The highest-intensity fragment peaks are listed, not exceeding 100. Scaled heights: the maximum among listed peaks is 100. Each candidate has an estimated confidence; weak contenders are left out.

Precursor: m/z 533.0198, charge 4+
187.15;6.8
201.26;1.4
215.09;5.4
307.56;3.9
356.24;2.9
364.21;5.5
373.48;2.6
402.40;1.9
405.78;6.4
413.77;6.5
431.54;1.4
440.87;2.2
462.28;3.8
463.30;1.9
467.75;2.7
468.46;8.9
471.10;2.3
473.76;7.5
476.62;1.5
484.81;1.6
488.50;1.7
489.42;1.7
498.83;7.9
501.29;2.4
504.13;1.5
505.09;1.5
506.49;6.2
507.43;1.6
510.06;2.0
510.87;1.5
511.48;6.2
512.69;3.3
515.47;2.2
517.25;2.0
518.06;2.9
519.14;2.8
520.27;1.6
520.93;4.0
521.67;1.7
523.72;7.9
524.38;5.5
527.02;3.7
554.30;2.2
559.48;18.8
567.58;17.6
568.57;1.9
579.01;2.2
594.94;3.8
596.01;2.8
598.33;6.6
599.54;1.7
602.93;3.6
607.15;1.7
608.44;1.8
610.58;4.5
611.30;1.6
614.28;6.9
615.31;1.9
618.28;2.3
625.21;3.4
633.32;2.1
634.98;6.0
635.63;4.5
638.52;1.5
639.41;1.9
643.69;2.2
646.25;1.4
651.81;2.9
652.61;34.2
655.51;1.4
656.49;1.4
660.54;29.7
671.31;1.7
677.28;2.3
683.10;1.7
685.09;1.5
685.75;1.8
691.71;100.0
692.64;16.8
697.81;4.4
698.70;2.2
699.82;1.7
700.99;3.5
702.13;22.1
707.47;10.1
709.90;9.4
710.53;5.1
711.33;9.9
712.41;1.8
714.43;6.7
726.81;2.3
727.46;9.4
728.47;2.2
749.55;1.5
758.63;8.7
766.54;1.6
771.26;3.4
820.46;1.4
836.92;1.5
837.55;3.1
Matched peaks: 559.48 -> y10++; 652.61 -> y12++; 702.13 -> y13++; 468.46 -> y13+++; 758.63 -> y14++; 501.29 -> b4; 614.28 -> b5; 727.46 -> b6; 615.31 -> b5 iso1; 728.47 -> b6 iso1
Leading candidate: HSM(+15.99)ELLVDAPMDMGLGIKR, 80%; or HSMELLVDAPMDM(+15.99)GLGIKR, 10%; or HSMELLVDAPM(+15.99)DMGLGIKR, 10%
Measured neutral mass: 2128.050 Da

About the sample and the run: Species in the dataset: Bathymodiolus thermophilus and Bathymodiolus azoricus. Sample details: material: gill tissue. Peptides were produced with trypsin as the protease. Expect fragment mass errors of up to 0.5 m/z.